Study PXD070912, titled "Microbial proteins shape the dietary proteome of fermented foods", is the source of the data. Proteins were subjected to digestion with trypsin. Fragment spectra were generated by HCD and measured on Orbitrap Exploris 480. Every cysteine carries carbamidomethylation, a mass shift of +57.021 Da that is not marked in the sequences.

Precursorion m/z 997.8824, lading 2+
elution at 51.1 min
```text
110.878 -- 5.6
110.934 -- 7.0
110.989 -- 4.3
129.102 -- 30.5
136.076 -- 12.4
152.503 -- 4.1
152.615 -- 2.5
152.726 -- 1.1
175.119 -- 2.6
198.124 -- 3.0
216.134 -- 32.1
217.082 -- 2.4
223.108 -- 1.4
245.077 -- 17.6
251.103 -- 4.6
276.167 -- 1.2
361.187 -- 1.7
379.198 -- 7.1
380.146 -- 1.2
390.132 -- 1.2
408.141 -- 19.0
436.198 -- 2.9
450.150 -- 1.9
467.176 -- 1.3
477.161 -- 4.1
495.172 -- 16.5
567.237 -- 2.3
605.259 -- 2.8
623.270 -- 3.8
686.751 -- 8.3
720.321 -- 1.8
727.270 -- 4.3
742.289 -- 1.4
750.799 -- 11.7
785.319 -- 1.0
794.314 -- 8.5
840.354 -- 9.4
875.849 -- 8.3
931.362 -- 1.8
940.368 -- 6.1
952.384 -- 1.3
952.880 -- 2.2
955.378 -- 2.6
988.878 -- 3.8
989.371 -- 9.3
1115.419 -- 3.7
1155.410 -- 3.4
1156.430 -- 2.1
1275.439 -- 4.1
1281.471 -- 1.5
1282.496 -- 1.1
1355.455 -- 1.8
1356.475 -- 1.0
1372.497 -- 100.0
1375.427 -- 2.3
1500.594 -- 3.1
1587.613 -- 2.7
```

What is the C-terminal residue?
R (arginine).

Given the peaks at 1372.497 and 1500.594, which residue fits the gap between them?
A difference of 128.097 is observed; it matches lysine (K), residue mass 128.095.

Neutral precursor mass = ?
That works out to 1993.750 Da: (m/z − 1.00728) × 2.

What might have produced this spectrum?
DEYSKPCCDLCMCTR
Confidence in the match: 0.99

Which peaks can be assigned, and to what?
175.119 -> y(1), 276.167 -> y(2), 436.198 -> y(3), 567.237 -> y(4), 727.270 -> y(5), 840.354 -> y(6), 955.378 -> y(7), 1115.419 -> y(8), 1275.439 -> y(9), 1372.497 -> y(10), 686.751 -> y(10)++, 1500.594 -> y(11), 750.799 -> y(11)++, 1587.613 -> y(12), 794.314 -> y(12)++, 875.849 -> y(13)++, 940.368 -> y(14)++, 245.077 -> b(2), 408.141 -> b(3), 495.172 -> b(4), 623.270 -> b(5), 720.321 -> b(6), 1155.410 -> b(9), 742.289 -> y(11)-NH3++, 931.362 -> y(14)-H2O++, 390.132 -> b(3)-H2O, 477.161 -> b(4)-H2O, 605.259 -> b(5)-H2O, 217.082 -> a(2), 380.146 -> a(3), 467.176 -> a(4), 988.878 -> precursor-H2O++, 989.371 -> precursor-NH3++, 198.124 -> internal-SK-H2O, 216.134 -> internal-SK, 223.108 -> internal-YS-CO, 251.103 -> internal-YS, 361.187 -> internal-YSK-H2O, 379.198 -> internal-YSK, 136.076 -> imm. Y

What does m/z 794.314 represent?
At m/z 794.314 the ion is y(12)++, which denotes the last 12 residues (SKPCCDLCMCTR), charge 2+.

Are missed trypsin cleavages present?
Count: 0.

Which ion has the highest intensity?
What appears at m/z 1372.497 is y(10), namely the last 10 residues (PCCDLCMCTR), charge 1+.

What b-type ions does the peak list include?
b2, b3, b4, b5, b6 and b9.